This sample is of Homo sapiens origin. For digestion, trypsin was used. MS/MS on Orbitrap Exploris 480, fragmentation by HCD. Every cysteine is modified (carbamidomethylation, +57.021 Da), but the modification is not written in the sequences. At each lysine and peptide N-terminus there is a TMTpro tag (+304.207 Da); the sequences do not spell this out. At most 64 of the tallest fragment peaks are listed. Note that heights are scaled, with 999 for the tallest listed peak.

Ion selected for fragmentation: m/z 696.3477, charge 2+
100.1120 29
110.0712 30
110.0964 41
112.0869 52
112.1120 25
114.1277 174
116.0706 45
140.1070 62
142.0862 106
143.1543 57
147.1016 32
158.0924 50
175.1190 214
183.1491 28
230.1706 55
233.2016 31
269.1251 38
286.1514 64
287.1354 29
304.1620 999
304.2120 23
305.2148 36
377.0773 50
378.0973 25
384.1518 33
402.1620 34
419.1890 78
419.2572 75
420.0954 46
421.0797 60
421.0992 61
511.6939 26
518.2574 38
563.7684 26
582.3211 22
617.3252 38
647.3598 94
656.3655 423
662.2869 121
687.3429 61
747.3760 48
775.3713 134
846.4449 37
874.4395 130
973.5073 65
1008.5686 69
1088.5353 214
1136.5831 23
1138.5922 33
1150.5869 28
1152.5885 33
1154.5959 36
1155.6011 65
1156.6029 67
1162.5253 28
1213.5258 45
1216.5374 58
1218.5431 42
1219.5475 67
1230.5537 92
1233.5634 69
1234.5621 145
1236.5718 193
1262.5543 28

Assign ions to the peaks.
175.1190: y1+ | 304.1620: y2+ | 419.1890: y3+ | 518.2574: y4+ | 617.3252: y5+ | 419.2572: b1+ | 662.2869: b2+ | 775.3713: b3+ | 874.4395: b4+ | 973.5073: b5+ | 1088.5353: b6+ | 158.0924: y1-NH3+ | 286.1514: y2-H2O+ | 287.1354: y2-NH3+ | 402.1620: y3-NH3+ | 747.3760: a3+ | 846.4449: a4+ | 647.3598: precursor-H3PO4++ | 687.3429: precursor-H2O++ | 112.0869: imm(R-NH3) | 305.2148: cleaved tag

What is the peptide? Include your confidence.
NY(+79.97)IVVDER
Conf.: 0.99
Other possibilities: -

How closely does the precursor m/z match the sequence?
Theoretical m/z 696.3482; mass error -0.7 ppm.

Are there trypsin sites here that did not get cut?
Zero.

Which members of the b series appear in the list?
b1, b2, b3, b4, b5 and b6.

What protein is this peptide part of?
Unconventional myosin-XVIIIa (MYO18A, Q92614), residues 1139 to 1146.